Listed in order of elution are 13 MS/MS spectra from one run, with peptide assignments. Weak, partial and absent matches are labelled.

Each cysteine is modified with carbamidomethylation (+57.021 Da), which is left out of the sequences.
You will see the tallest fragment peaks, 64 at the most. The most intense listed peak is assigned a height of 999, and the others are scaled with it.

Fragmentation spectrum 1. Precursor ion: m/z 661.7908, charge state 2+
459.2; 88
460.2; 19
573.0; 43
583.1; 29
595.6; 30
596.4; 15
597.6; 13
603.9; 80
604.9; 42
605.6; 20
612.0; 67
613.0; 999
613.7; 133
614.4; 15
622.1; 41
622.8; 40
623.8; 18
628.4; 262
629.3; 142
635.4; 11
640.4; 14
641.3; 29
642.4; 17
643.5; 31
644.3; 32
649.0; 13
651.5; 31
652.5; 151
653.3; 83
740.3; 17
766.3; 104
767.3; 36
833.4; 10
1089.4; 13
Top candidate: (-17.03)-QRESVGGS(+79.97)PQSK (prob. 0.90)
Mods: cyclisation to pyroglutamate on the N-terminus and phosphorylation on S8 | Error: +0.5 ppm | From protein: Dematin (Dmtn, Q9WV69) | Protein positions: 149-160
Peak annotations: 459.2: y4, 460.2: y4 isotope, 583.1: b5, 613.0: prec-H3PO4++, 652.5: prec-H2O++, 766.3: b8-H3PO4, 767.3: b8-H3PO4 isotope, 1089.4: b10

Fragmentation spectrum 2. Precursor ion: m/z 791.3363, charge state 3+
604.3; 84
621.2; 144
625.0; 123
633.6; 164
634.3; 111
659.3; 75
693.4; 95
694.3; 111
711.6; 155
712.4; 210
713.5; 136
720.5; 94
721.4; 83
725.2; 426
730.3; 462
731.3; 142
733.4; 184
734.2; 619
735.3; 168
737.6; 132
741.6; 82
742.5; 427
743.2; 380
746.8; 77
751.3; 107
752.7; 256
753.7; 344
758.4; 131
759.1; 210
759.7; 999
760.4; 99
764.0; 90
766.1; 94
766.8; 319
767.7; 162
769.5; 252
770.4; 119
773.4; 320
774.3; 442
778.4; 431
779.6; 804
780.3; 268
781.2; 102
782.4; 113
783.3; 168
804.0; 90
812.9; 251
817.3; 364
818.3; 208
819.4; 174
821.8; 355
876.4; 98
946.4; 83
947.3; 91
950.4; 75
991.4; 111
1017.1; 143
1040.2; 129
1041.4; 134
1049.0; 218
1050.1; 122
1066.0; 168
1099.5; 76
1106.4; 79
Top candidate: RSS(+79.97)PINSQSQTCESPNQDTR (prob. 0.75) / RS(+79.97)SPINSQSQTCESPNQDTR (prob. 0.20)
Too few site-determining ions to place the modification firmly.
From protein: Protein unc-80 homolog (Unc80, Q8BLN6) | Protein positions: 244-263
Peak annotations (best match): 604.3: y10++ or b5-NH3, 621.2: b5, 659.3: y11-H2O++, 730.3: y6, 731.3: y6 isotope, 778.4: b13++, 817.3: y7, 818.3: y7 isotope, 821.8: b14++, 876.4: y15++, 946.4: y8, 950.4: b8, 991.4: b17++, 1049.0: b18++, 1106.4: y9

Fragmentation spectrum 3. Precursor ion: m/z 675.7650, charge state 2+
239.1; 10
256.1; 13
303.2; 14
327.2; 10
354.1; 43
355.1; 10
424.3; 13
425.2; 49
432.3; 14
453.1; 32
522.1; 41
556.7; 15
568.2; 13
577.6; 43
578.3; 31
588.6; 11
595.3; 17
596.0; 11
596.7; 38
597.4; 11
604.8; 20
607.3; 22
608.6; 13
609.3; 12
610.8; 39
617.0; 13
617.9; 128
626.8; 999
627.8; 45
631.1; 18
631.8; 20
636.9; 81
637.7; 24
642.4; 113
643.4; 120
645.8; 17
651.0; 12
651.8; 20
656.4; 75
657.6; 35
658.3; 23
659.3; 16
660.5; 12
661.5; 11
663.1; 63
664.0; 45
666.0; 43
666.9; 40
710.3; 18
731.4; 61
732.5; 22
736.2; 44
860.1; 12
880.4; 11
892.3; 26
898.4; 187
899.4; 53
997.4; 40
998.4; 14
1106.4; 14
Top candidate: S(+79.97)ADVS(+79.97)PTTEGVK (prob. 0.98)
Mods: phosphorylation on S1 and phosphorylation on S5 | Error: +0.1 ppm
Peak annotations: 256.1: b3-H3PO4, 354.1: b3, 425.2: a4, 453.1: b4, 522.1: b5-H3PO4, 626.8: prec-H3PO4++, 731.4: y7, 732.5: y7 isotope, 898.4: y8, 997.4: y9, 998.4: y9 isotope, 1106.4: b11-H3PO4

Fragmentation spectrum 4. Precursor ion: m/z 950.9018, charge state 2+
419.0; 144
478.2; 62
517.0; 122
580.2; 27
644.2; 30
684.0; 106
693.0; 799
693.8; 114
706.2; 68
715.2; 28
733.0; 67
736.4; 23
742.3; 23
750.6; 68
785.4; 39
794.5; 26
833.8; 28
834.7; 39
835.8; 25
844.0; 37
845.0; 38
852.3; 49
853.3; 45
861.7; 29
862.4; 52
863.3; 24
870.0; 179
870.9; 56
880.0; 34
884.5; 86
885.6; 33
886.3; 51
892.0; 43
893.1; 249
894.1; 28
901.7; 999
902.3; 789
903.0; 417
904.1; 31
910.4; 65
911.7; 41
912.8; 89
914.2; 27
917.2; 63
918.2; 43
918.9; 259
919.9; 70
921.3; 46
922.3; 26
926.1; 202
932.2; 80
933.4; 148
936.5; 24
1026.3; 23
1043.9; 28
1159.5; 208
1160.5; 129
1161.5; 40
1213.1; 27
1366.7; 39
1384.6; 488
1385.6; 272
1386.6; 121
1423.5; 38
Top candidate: S(+79.97)M(+15.99)SDPKPLSPTADESSR (prob. 0.70) / SM(+15.99)S(+79.97)DPKPLSPTADESSR (prob. 0.20)
Too few site-determining ions to place the modification firmly.
From protein: Protein piccolo (Pclo, Q9QYX7) | Protein positions: 3608-3624
Peak annotations (best match): 419.0: b4-H3PO4, 478.2: y4, 517.0: b4, 580.2: y11++, 644.2: b6-H3PO4, 684.0: y13-H2O++, 693.0: y13++, 742.3: b6, 862.4: y8, 863.3: y8 isotope, 901.7: prec-H3PO4++, 1159.5: y11, 1160.5: y11 isotope, 1366.7: y13-H2O, 1384.6: y13, 1385.6: y13 isotope, 1423.5: b13

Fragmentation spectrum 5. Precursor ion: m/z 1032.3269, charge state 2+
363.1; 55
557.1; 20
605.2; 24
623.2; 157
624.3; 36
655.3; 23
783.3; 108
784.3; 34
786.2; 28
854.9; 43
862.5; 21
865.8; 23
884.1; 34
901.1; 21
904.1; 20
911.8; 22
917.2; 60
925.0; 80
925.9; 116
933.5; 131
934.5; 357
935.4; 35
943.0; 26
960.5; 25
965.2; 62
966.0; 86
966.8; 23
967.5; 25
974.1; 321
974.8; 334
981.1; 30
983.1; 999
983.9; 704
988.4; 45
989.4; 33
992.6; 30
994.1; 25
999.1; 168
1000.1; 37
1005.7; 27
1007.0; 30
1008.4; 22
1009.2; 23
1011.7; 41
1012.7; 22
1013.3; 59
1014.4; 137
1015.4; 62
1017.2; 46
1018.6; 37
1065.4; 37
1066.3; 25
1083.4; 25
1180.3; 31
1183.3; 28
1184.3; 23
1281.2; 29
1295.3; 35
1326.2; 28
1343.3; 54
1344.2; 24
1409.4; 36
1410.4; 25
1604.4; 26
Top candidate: GSLDS(+79.97)DNDDS(+79.97)DCPYSEK (prob. 0.90) / GS(+79.97)LDSDNDDS(+79.97)DCPYSEK (prob. 0.05)
Too few site-determining ions to place the modification firmly.
Mods: phosphorylation on S5 and phosphorylation on S10 | Error: +0.2 ppm | From protein: Electrogenic sodium bicarbonate cotransporter 1 (Slc4a4, O88343) | Protein positions: 1025-1041
Peak annotations (best match): 363.1: y3, 557.1: b6-H3PO4, 605.2: y5-H2O, 623.2: y5, 624.3: y5 isotope, 655.3: b6, 783.3: y6, 784.3: y6 isotope, 786.2: b8-H3PO4, 854.9: y14-H3PO4++, 884.1: b8, 901.1: b9-H3PO4, 967.5: y8-H3PO4, 981.1: b9-H2O, 983.1: prec-H3PO4++, 999.1: b9, 1000.1: b9 isotope, 1065.4: y8, 1066.3: y8 isotope, 1180.3: y9, 1183.3: b11-H3PO4, 1184.3: b11-H3PO4 isotope, 1281.2: b11, 1295.3: y10, 1343.3: b12-H3PO4, 1344.2: b12-H3PO4 isotope, 1409.4: y11, 1410.4: y11 isotope

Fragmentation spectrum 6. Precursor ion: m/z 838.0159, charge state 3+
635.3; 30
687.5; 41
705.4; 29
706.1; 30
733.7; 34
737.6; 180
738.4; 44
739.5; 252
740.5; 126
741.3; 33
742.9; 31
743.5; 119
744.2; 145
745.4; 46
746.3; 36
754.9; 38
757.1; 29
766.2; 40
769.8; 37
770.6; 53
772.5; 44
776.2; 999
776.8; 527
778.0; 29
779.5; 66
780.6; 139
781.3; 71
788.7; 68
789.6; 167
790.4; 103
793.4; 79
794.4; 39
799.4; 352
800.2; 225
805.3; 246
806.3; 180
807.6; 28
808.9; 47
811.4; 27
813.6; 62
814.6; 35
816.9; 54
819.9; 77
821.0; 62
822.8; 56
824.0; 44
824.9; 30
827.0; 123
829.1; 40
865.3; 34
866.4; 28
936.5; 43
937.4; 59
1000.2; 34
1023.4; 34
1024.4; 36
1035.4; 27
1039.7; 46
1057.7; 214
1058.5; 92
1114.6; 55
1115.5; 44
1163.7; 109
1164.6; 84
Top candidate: GEPDPERSS(+79.97)PPM(+15.99)LSADDAEYPR (prob. 0.85) / GEPDPERS(+79.97)SPPM(+15.99)LSADDAEYPR (prob. 0.10)
Too few site-determining ions to place the modification firmly.
Mods: phosphorylation on S9 and oxidation on M12 | Error: -0.1 ppm | From protein: SRC kinase signaling inhibitor 1 (Srcin1, Q9QWI6) | Protein positions: 39-60
Peak annotations (best match): 635.3: y5, 739.5: y13++, 776.2: y20+++, 805.3: prec-H3PO4+++, 865.3: y7, 936.5: y8, 937.4: b9-H3PO4, 1023.4: y9, 1035.4: b9, 1057.7: y18++, 1163.7: y20++

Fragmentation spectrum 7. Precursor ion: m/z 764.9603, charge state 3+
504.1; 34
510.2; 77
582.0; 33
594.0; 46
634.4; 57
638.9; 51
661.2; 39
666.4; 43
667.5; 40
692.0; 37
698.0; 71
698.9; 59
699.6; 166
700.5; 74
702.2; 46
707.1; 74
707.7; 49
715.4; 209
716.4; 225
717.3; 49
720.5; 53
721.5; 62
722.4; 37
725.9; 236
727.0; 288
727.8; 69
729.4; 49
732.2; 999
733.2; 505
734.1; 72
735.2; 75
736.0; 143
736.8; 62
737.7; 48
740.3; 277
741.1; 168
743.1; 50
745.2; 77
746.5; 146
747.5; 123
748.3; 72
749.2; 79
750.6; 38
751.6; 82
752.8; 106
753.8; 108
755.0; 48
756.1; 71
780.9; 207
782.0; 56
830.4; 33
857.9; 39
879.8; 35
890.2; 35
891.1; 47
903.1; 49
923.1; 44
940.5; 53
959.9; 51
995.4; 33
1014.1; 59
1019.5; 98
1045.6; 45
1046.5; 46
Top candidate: KNDMDEPPPFDYGS(+79.97)GDEDGK (prob. 0.75) / KNDMDEPPPFDY(+79.97)GSGDEDGK (prob. 0.15)
Too few site-determining ions to place the modification firmly.
From protein: Chromodomain-helicase-DNA-binding protein 5 (Chd5, A2A8L1) | Protein positions: 547-566
Peak annotations (best match): 715.4: b6-H2O, 716.4: b12-H2O++ or b6-NH3, 746.5: y8-H3PO4, 753.8: b13++, 780.9: y14++, 830.4: b7

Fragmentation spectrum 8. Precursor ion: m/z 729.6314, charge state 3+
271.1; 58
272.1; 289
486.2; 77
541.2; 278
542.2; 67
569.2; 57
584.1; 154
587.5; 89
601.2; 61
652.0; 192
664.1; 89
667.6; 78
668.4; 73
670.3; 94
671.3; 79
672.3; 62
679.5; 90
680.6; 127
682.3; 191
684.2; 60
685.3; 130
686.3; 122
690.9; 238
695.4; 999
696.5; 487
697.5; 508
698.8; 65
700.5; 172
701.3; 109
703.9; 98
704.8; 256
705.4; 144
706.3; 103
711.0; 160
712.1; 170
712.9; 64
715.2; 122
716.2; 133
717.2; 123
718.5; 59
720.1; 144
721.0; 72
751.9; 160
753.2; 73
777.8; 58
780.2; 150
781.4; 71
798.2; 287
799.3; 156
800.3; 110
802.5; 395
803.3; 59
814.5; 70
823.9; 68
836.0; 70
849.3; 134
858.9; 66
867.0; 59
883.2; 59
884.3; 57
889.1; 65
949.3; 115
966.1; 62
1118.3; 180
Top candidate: SS(+79.97)SEITLSECDVEEPGDPR (prob. 0.50) / SSS(+79.97)EITLSECDVEEPGDPR (prob. 0.45) / S(+79.97)SSEITLSECDVEEPGDPR (prob. 0.05)
Too few site-determining ions to place the modification firmly.
From protein: Signal-induced proliferation-associated 1-like protein 3 (Sipa1l3, G3X9J0) | Protein positions: 164-182
Peak annotations (best match): 271.1: y5++, 272.1: y2, 486.2: b5-H3PO4, 541.2: y5, 542.2: y5 isotope, 584.1: b5, 652.0: y11++, 670.3: y6, 685.3: b6, 695.4: y12++, 697.5: prec-H3PO4+++, 751.9: y13++, 780.2: b7-H2O, 798.2: b7, 799.3: y7, 802.5: y14++, 858.9: y15++, 949.3: b17-H2O++

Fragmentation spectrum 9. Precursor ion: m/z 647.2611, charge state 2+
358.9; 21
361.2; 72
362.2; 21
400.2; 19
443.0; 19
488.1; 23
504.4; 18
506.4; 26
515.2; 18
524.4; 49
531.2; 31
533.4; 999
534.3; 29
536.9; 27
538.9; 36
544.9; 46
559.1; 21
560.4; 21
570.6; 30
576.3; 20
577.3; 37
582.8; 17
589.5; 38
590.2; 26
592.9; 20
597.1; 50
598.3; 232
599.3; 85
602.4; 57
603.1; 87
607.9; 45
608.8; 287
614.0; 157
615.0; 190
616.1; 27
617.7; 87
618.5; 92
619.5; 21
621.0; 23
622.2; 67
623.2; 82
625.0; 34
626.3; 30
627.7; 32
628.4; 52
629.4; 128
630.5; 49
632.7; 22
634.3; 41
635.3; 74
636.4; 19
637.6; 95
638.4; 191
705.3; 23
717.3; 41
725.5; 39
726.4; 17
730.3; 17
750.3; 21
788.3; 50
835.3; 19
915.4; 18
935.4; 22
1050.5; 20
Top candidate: RSDFDFS(+79.97)DPK (prob. 0.40) / RS(+79.97)DFDFSDPK (prob. 0.20)
Too few site-determining ions to place the modification firmly.
Peak annotations (best match): 488.1: b4-H2O, 506.4: b4, 598.3: prec-H3PO4++, 603.1: b5-H2O, 638.4: prec-H2O++, 750.3: b6-H2O, 788.3: y6

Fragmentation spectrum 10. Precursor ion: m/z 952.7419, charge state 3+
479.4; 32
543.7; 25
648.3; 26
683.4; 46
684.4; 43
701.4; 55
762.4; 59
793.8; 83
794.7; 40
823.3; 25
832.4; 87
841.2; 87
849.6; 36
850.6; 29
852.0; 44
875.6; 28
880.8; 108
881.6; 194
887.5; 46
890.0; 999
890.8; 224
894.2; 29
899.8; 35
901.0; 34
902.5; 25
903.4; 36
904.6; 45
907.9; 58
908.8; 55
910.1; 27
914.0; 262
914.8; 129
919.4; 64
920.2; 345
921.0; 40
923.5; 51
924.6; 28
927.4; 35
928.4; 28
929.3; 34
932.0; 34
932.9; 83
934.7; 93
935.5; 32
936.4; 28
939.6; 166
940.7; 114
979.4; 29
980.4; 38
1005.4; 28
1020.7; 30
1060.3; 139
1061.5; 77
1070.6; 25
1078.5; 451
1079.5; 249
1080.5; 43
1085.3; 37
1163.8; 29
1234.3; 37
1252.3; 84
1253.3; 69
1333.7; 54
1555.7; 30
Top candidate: TEATQGLDYVPSAGTIS(+79.97)PTSS(+79.97)LEEDK (prob. 0.40) / TEATQGLDYVPSAGTIS(+79.97)PTS(+79.97)SLEEDK (prob. 0.25) / TEATQGLDYVPSAGT(+79.97)ISPTSS(+79.97)LEEDK (prob. 0.10) / TEATQGLDYVPSAGT(+79.97)ISPTS(+79.97)SLEEDK (prob. 0.05)
Too few site-determining ions to place the modification firmly.
Peak annotations (best match): 701.4: b7, 762.4: y13++, 793.8: b16-H2O++, 832.4: y15-H2O++, 841.2: y16-H3PO4++ or y15++, 880.8: y16-H2O++, 887.5: y7, 890.0: y16++, 920.2: prec-H3PO4+++, 934.7: b18++, 939.6: y17++, 979.4: b9, 1060.3: b10-H2O, 1078.5: b10 or y19++, 1085.3: y9, 1252.3: y10, 1253.3: y10 isotope, 1333.7: b13

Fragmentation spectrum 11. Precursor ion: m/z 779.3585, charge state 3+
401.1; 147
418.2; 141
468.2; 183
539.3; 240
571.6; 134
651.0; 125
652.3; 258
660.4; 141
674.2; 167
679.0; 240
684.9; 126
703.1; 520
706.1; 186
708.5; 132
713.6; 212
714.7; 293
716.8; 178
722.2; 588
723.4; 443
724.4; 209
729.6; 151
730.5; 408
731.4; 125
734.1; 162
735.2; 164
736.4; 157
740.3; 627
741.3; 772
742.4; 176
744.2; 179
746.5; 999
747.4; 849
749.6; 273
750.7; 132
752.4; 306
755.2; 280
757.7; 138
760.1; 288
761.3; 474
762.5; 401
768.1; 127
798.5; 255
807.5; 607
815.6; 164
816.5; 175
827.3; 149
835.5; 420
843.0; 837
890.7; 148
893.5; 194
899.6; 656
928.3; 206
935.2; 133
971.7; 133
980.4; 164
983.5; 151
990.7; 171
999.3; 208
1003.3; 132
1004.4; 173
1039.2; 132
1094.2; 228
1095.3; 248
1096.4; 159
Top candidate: (-17.03)-QVQEAIAGISSAAQATS(+79.97)PTDEAK (prob. 0.60) / (-17.03)-QVQEAIAGISSAAQATSPT(+79.97)DEAK (prob. 0.10) / (-17.03)-QVQEAIAGISSAAQAT(+79.97)SPTDEAK (prob. 0.10) / (-17.03)-QVQEAIAGISS(+79.97)AAQATSPTDEAK (prob. 0.05)
Too few site-determining ions to place the modification firmly.
From protein: Catenin alpha-2 (Ctnna2, Q61301) | Protein positions: 246-268
Peak annotations (best match): 468.2: b4, 539.3: b5, 652.3: b6, 660.4: y6, 679.0: y13++, 722.2: y14++, 807.5: y16++, 827.3: y7, 843.0: y17++, 893.5: b9, 899.6: y18++, 928.3: y8, 935.2: y19++, 980.4: b10, 999.3: y9

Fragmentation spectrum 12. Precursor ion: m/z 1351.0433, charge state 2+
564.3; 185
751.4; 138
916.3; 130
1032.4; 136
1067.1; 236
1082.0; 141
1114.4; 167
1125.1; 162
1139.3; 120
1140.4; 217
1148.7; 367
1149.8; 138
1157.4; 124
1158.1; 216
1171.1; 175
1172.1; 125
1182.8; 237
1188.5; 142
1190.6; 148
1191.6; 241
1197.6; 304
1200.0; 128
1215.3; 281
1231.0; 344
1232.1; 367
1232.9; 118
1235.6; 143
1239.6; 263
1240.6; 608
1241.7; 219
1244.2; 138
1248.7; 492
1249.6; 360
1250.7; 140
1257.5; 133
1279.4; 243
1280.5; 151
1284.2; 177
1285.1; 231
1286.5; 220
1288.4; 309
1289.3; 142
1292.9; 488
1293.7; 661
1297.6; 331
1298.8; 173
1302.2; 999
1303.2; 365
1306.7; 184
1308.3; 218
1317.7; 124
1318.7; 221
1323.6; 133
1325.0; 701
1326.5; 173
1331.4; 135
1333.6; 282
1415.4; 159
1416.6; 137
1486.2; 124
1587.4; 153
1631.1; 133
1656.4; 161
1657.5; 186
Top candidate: DKEETEGNES(+79.97)SEATS(+79.97)PVNAIYSLA (prob. 0.55) / DKEETEGNESS(+79.97)EATS(+79.97)PVNAIYSLA (prob. 0.25) / DKEET(+79.97)EGNESSEATS(+79.97)PVNAIYSLA (prob. 0.05)
Too few site-determining ions to place the modification firmly.
From protein: Neurofascin (Nfasc, Q810U3) | Protein positions: 1217-1240
Peak annotations (best match): 751.4: y7, 1032.4: b9, 1114.4: y10, 1125.1: b20++, 1157.4: b21-H3PO4++, 1188.5: y12-H3PO4, 1215.3: y11, 1257.5: b23-H3PO4++, 1286.5: y12 or b11, 1293.7: y23++, 1302.2: prec-H3PO4++, 1306.7: b23++, 1317.7: y13-H3PO4, 1415.4: b12 or y13, 1587.4: b14, 1656.4: b15-H3PO4, 1657.5: b15-H3PO4 isotope

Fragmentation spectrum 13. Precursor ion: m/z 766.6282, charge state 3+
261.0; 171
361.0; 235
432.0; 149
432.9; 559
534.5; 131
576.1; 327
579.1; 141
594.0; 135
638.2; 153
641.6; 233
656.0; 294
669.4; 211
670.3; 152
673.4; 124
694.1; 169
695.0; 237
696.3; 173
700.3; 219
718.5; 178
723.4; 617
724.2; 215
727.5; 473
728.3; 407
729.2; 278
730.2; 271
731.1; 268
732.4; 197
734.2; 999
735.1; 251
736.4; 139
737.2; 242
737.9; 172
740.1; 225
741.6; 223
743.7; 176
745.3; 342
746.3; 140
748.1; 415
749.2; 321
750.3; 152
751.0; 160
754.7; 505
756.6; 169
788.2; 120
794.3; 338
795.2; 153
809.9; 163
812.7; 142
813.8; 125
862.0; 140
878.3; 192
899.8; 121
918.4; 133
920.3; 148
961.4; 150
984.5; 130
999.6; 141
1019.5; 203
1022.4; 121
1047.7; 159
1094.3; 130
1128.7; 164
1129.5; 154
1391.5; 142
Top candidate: S(+79.97)PESLSS(+79.97)PAMEDLAM(+15.99)EWGGK (prob. 0.45) / S(+79.97)PESLS(+79.97)SPAMEDLAM(+15.99)EWGGK (prob. 0.15) / SPES(+79.97)LSS(+79.97)PAMEDLAM(+15.99)EWGGK (prob. 0.10) / S(+79.97)PES(+79.97)LSSPAMEDLAM(+15.99)EWGGK (prob. 0.10)
Too few site-determining ions to place the modification firmly.
Peak annotations (best match): 261.0: y3, 576.1: y5 or y10++, 594.0: b5, 723.4: y6, 724.2: y6 isotope, 734.2: prec-H3PO4+++, 743.7: b13-H2O++, 788.2: b14++, 794.3: y7, 795.2: y7 isotope, 862.0: b15++, 918.4: b9-H3PO4, 1019.5: b17++, 1022.4: y9, 1047.7: b18++, 1391.5: b12

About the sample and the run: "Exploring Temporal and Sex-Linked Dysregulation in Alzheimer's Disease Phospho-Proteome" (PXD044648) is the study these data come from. Taxon: Mus musculus. Global hippocampal phosphoproteome profiling of the 5XFAD familial Alzheimer's disease mouse model versus wild-type mice across three ages (three, six and nine months) with equal numbers of males and females. These runs belong to the nine-month time point. Hippocampus lysed in 2% SDS with protease/phosphatase inhibitors, FASP digestion with LysC/trypsin, C18 desalting, TiO2 phosphopeptide enrichment; 300 ng injected, randomized; NanoAcquity UPLC with Orbitrap Elite LC-MS/MS. Conditions of this sample: material: hippocampus; time: 9 months of age; extract: TiO2-enriched phosphopeptides. Proteins were proteolysed with trypsin. How were the spectra acquired? On LTQ Orbitrap Elite, using CID. Fragment masses are of low resolution, good to about 0.5 m/z.